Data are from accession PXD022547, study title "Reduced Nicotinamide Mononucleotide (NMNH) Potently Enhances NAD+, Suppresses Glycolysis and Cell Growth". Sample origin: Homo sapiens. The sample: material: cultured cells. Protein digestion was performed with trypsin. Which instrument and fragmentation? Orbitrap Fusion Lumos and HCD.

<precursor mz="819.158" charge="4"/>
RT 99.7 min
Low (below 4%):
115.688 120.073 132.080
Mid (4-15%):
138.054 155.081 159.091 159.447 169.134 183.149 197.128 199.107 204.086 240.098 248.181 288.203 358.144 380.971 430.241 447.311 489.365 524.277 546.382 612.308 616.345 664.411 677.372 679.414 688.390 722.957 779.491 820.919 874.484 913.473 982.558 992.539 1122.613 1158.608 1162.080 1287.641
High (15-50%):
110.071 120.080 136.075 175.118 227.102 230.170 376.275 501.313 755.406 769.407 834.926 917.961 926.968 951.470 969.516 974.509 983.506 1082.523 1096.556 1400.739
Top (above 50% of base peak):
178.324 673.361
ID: SADVEK(+229.16)LADELHMPSLPEMMFGDNVLR (prob. 99%)
Theoretical neutral mass: 3272.6082 Da; Precursor neutral mass: 3272.603 Da
Marked peaks:
y1 175.118
y2 288.203
y4 501.313
y5 616.345
y6 673.361
y8 951.470
b6++ 430.241
b9 1158.608
b11 1400.739
b12++ 769.407
b13++ 834.926
b15++ 926.968
b16++ 983.506
b18++ 1096.556
b19++ 1162.080
b15-H2O++ 917.961
b16-H2O++ 974.509
internal-PE-CO 199.107
internal-PE 227.102
internal-PEM 358.144
imm. H 110.071
imm. F 120.080
intact tag 230.170